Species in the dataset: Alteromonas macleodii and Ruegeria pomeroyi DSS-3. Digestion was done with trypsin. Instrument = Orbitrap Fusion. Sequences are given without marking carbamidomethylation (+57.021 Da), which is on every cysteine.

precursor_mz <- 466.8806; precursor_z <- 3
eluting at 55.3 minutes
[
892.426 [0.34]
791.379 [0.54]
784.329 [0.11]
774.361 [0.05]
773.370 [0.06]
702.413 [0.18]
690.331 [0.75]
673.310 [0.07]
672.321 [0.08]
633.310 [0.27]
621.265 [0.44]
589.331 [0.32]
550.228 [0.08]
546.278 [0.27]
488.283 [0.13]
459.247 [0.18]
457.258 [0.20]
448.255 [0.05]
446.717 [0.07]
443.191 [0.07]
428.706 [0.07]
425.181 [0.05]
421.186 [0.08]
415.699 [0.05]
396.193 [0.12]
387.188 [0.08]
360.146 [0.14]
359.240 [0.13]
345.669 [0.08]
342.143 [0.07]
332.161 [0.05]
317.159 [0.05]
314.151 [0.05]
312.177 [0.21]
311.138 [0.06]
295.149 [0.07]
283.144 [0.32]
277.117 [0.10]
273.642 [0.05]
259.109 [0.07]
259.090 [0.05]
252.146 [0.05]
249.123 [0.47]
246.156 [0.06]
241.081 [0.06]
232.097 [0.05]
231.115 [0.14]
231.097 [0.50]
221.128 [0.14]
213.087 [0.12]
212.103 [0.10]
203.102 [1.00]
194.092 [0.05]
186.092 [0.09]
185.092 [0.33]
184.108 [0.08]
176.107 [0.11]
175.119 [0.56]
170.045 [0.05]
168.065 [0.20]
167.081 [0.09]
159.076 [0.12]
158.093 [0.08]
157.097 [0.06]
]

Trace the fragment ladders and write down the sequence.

With m/z 466.8806 and charge 3+, the precursor has a neutral mass of 1397.620 Da.

Start at 19.018 (water plus a proton) and follow the y series from the C-terminus:
y1 175.119: +156.101 = R
y2 312.177: +137.058 = H
y3 459.247: +147.070 = F
y4 546.278: +87.031 = S
y5 633.310: +87.032 = S
y6 690.331: +57.021 = G
y7 791.379: +101.048 = T
y8 892.426: +101.047 = T
What is left from the last y ion to MH+: 506.20 = a gap that this step does not resolve

Together the steps give [506.20]TTGSSFHR, with each open stretch written as its mass.

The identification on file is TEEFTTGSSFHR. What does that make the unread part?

The gap of 506.20 is TEEF, calculated 506.201.
Total: 1397.621 Da calculated, 1397.620 Da from the precursor.

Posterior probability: 99%
Fragment ions:
mz,ion
158.093,y1-NH3
159.076,internal-TG
175.119,y1
203.102,a2
213.087,b2-H2O
221.128,internal-FT-CO
231.097,b2
231.115,internal-FT-H2O
241.081,internal-EE-H2O
249.123,internal-FT
259.090,internal-EE
259.109,internal-EF-H2O
273.642,y4 2+
277.117,internal-EF
295.149,y2-NH3
312.177,y2
317.159,y5 2+
345.669,y6 2+
387.188,y7-H2O 2+
396.193,y7 2+
446.717,y8 2+
459.247,y3
546.278,y4
633.310,y5
672.321,y6-H2O
673.310,y6-NH3
690.331,y6
773.370,y7-H2O
791.379,y7
892.426,y8
Apparently also in the isolation window: QTITELAR, 2+, precursor 466.26. Ions: y2 246.156, y3 359.240, y4 488.283, y5 589.331, y6 702.413